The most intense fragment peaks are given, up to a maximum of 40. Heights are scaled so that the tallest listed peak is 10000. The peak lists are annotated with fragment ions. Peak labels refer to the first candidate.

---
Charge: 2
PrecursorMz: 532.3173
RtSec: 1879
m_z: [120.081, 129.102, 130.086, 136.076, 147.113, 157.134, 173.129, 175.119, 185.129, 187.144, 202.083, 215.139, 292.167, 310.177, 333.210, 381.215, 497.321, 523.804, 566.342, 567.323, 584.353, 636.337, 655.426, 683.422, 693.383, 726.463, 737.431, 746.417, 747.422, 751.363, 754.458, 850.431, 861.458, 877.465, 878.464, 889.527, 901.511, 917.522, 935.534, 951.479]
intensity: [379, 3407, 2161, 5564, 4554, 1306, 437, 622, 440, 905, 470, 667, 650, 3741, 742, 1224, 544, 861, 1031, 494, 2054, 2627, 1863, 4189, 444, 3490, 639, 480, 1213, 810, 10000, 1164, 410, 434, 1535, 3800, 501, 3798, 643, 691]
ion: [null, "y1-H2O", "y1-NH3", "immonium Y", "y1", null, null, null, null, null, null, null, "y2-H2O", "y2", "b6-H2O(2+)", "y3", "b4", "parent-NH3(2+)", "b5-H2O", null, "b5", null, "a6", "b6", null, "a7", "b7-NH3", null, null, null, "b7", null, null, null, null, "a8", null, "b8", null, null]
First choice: RNLLSVAYK - 99%
Chemical formula: C48H82N14O13
Calculated mass: 1062.6186 Da
Precursor error: +1.4 ppm
Share of listed intensity explained: 77%
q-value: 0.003
Neutral mass: 1062.620 Da
Cleavage: one end was not made by the enzyme

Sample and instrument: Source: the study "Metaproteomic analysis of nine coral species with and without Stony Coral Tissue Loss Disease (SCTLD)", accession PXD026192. The protease here was trypsin. Instrument = Orbitrap Fusion Lumos.